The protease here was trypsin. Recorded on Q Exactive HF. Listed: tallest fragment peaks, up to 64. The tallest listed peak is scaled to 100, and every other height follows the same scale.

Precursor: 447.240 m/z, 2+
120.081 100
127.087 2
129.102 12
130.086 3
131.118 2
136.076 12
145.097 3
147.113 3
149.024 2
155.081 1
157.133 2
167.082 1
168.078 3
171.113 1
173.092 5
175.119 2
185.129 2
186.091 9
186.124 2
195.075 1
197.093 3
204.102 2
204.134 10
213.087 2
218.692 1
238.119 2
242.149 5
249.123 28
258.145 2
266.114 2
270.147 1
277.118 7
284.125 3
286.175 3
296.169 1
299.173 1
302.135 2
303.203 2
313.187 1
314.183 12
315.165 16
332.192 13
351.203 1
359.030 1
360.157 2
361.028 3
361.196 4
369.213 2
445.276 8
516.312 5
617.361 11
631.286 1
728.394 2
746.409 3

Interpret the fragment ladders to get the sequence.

The uncharged mass of the precursor at m/z 447.240 (2+) is 892.465 Da.

y ions: C-terminus first, starting mass water plus a proton (19.018):
y1 147.113: +128.095 = K
y2 204.134: +57.021 = G
y3 332.192: +128.058 = Q
y4 445.276: +113.084 = L/I
y5 516.312: +71.036 = A
y6 617.361: +101.049 = T
y7 746.409: +129.048 = E
From the last y ion to the whole peptide (MH+): 147.06 = F

Matched to FETAIQGK, 892.465 Da calc. The mass differences alone cannot distinguish L from I.

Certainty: 99%
Marked peaks: y1 = 147.113, y2 = 204.134, y3 = 332.192, y4 = 445.276, y5 = 516.312, y6 = 617.361, y7 = 746.409, b2 = 277.118, y1-H2O = 129.102, y1-NH3 = 130.086, y2-H2O = 186.124, y3-H2O = 314.183, y3-NH3 = 315.165, y7-H2O = 728.394, b3-H2O = 360.157, a2 = 249.123, int. TA-CO = 145.097, int. TA-H2O = 155.081, int. AI-CO = 157.133, int. TA = 173.092, int. AI = 185.129, int. IQ = 242.149, int. ETA-H2O = 284.125, int. TAI = 286.175, int. IQG = 299.173, int. ETA = 302.135, int. AIQ = 313.187, imm. F = 120.081